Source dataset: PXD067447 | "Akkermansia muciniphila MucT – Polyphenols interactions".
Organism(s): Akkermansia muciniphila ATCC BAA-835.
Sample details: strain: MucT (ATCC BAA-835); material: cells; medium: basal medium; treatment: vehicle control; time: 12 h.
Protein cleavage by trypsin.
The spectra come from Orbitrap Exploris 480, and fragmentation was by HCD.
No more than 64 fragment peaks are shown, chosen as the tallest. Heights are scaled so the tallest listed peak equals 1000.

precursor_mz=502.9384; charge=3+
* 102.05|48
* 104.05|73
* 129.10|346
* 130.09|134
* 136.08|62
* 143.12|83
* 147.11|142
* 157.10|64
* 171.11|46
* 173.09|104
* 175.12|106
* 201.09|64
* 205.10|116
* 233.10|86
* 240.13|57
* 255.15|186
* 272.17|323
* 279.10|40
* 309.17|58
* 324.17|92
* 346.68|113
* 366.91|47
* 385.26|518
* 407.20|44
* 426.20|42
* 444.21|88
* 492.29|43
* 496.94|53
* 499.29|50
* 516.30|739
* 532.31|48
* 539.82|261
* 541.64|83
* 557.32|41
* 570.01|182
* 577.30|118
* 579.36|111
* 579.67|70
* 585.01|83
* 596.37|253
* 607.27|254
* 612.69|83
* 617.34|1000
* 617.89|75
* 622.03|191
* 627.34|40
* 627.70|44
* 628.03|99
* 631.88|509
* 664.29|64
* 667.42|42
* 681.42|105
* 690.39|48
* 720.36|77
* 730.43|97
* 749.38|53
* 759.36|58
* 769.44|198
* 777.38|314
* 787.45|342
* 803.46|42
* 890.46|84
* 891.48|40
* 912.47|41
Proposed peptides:
1. AEKDYIGLTMLPR (0.99)
PTMs: none | Molecular formula: C67H111N17O20S | Monoisotopic mass: 1505.7912 Da | Intensity explained: 59% | Cleavages seen: 10 of 12 | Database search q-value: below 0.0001 | Source protein: Small ribosomal subunit protein uS14 (rpsN, B2UP25) | Observed mass: 1505.793 Da | Order not fixed by the main ion series: A1-E2, K3-D4
What each peak is: 102.05 is imm. E, 104.05 is imm. M, 136.08 is imm. Y, 143.12 is internal IG-CO, 171.11 is internal IG, 173.09 is a2, 175.12 is y1, 201.09 is b2, 205.10 is internal TM-CO, 233.10 is internal TM, 255.15 is y2-NH3, 272.17 is y2, 279.10 is internal DY, 309.17 is y5²⁺, 385.26 is y3, 407.20 is internal KDY, 426.20 is b4-H2O, 444.21 is b4, 496.94 is precursor-H2O³⁺, 516.30 is y4, 607.27 is b5, 617.34 is y5, 720.36 is b6, 730.43 is y6, 749.38 is a7, 759.36 is b7-H2O, 769.44 is y7-H2O, 777.38 is b7, 787.45 is y7, 890.46 is b8